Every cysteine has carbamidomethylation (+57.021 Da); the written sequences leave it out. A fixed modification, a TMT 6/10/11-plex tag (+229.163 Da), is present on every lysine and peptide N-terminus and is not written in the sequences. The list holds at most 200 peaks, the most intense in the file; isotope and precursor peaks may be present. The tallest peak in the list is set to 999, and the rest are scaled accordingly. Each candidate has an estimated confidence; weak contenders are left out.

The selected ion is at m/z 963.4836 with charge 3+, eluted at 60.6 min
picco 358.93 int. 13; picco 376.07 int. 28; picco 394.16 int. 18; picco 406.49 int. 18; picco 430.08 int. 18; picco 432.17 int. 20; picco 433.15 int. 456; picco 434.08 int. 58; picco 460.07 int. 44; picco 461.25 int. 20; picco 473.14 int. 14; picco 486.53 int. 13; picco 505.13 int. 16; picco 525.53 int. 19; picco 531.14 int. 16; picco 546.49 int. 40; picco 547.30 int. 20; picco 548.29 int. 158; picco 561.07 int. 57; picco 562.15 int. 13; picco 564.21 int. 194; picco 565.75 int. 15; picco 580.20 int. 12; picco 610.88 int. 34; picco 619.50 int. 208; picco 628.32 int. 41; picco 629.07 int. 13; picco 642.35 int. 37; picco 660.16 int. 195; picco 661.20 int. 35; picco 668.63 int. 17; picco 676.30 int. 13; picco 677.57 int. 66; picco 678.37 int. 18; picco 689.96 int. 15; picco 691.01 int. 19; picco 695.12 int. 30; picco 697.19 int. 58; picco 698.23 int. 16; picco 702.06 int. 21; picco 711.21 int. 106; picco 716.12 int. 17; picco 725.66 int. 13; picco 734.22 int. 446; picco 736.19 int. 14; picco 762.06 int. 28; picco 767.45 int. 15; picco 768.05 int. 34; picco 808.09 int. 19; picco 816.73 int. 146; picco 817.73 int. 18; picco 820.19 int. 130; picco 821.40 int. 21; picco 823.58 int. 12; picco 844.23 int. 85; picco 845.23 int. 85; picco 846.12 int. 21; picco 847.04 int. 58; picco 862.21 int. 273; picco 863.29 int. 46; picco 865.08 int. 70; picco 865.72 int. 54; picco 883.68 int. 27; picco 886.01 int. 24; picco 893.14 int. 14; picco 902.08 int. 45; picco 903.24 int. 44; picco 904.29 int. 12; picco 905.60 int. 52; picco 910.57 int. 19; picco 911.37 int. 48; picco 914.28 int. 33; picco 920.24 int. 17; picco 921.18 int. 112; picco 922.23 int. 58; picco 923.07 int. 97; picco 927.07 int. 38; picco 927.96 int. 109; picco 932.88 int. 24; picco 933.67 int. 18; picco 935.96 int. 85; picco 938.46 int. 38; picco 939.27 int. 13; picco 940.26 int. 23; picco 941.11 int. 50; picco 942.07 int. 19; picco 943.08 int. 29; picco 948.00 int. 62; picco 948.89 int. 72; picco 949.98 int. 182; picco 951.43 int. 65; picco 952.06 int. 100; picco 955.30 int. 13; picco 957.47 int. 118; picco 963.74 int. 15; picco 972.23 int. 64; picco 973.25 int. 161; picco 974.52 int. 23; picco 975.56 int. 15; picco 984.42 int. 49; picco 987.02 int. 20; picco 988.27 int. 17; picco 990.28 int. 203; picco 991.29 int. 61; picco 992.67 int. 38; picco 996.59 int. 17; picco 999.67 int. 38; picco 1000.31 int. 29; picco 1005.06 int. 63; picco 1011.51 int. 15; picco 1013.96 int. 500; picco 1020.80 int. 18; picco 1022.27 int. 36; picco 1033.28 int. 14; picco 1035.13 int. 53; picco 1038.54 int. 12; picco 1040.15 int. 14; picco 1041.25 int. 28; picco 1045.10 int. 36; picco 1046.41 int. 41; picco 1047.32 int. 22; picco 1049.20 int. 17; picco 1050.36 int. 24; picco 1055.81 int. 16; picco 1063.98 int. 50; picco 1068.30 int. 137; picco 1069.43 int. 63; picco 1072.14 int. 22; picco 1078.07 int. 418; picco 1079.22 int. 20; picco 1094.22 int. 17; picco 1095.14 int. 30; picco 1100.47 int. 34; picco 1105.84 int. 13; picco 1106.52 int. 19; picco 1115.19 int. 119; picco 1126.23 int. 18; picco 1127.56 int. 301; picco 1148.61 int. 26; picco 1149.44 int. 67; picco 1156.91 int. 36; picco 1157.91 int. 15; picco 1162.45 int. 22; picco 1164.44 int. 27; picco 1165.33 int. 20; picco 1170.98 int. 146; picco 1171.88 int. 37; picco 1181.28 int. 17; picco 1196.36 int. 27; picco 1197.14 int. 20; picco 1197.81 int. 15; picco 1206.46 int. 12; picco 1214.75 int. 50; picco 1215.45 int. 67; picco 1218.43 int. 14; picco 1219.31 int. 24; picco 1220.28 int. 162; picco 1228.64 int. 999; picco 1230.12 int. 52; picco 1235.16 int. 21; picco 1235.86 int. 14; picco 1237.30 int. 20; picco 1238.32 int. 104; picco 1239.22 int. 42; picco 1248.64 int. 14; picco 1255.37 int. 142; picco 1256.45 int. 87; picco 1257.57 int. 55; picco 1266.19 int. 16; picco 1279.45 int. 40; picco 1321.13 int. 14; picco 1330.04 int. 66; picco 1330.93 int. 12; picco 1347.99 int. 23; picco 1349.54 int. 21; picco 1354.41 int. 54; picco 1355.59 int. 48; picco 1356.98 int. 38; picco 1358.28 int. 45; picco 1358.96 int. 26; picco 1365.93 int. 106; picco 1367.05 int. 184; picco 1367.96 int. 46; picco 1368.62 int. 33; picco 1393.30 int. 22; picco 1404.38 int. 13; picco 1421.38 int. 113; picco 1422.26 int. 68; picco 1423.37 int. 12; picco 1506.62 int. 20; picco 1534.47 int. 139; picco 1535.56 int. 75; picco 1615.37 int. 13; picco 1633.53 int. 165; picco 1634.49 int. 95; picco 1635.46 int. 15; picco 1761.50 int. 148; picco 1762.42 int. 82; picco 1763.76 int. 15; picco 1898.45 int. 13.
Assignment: TETVCTFQD[-18.0106]GALVQHQQWDGK
ID confidence: favoured, 80%
Precursor neutral mass: 2887.429 Da
Peak annotations: y1 = 376.07 | y2 = 433.15 | y3 = 548.29 | y4 = 734.22 | y5 = 862.21 | y6 = 990.28 | y7 = 1127.56 | y7 2+ = 564.21 | y8 = 1255.37 | y9 = 1354.41 | y15 2+ = 984.42 | y17 2+ = 1115.19 | y18 2+ = 1164.44 | y20 2+ = 1279.45 | b2 = 460.07 | b3 = 561.07 | b4 = 660.16 | b5 = 820.19 | b6 = 921.18 | b7 = 1068.30 | b8 = 1196.36 | b11 = 1421.38 | b11 2+ = 711.21 | b12 = 1534.47 | b13 = 1633.53 | b14 = 1761.50 | b15 2+ = 949.98 | b16 2+ = 1013.96 | b17 2+ = 1078.07 | b18 2+ = 1170.98 | b19 2+ = 1228.64 | y5-H2O = 844.23 | y5-NH3 = 845.23 | y6-NH3 = 973.25 | y8-NH3 = 1238.32 | b7-H2O = 1050.36 | prec-H2O 3+ = 957.47 | y2 M+1 = 434.08 | b3 M+1 = 562.15 | b4 M+1 = 661.20 | y5-NH3 M+1 = 846.12 | y5 M+1 = 863.29 | b6 M+1 = 922.23 | y6 M+1 = 991.29 | b7 M+1 = 1069.43 | y8-NH3 M+1 = 1239.22 | y8 M+1 = 1256.45 | y9 M+1 = 1355.59 | b11 M+1 = 1422.26 | b12 M+1 = 1535.56 | b13 M+1 = 1634.49 | b14 M+1 = 1762.42

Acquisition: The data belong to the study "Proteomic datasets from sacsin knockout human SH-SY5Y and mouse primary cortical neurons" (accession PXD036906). Species sampled: Mus musculus. The enzyme used for digestion was trypsin. Ions fragmented via CID. Fragment tolerance: 0.5 m/z.